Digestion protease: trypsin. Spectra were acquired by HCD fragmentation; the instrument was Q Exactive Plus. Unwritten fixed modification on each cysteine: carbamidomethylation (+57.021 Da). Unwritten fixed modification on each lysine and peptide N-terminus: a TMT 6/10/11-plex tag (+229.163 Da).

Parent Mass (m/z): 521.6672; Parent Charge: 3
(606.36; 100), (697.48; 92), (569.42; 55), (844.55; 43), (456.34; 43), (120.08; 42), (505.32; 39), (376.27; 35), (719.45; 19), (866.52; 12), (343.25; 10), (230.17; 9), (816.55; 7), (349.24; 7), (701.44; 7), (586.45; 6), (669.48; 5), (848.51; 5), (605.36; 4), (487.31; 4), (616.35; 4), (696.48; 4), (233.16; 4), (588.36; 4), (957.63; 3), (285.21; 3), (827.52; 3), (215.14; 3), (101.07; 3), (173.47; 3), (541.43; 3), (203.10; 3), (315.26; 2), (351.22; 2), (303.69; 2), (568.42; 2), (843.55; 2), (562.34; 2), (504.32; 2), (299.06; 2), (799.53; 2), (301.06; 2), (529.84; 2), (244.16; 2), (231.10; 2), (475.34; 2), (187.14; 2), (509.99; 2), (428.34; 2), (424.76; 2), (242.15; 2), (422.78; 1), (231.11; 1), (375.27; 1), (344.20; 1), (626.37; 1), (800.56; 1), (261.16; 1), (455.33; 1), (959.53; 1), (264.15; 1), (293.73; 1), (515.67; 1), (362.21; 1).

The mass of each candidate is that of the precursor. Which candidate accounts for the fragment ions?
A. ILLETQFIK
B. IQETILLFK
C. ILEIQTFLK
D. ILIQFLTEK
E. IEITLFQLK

D, ILIQFLTEK. The matched b and y ions number 5 for A, 2 for B, 3 for C, 12 for D and 3 for E.

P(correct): 0.99
Assignments:
101.07 imm(Q)
120.08 imm(F)
187.14 internal LT-CO
203.10 internal TE-CO
215.14 internal LT
230.17 intact tag
231.10 internal TE
233.16 internal FL-CO
242.15 internal IQ
244.16 y2-H2O^2
261.16 internal FL
303.69 y3^2
315.26 a1
343.25 b1
344.20 internal FLT-H2O
351.22 y4-H2O^2
362.21 internal FLT
376.27 y1
424.76 y5-H2O^2
428.34 a2
456.34 b2
487.31 y2-H2O
505.32 y2
515.67 parent-H2O^3
541.43 a3
569.42 b3
588.36 y3-H2O
606.36 y3
669.48 a4
697.48 b4
701.44 y4-H2O
719.45 y4
816.55 a5
827.52 b5-NH3
844.55 b5
848.51 y5-H2O
866.52 y5
957.63 b6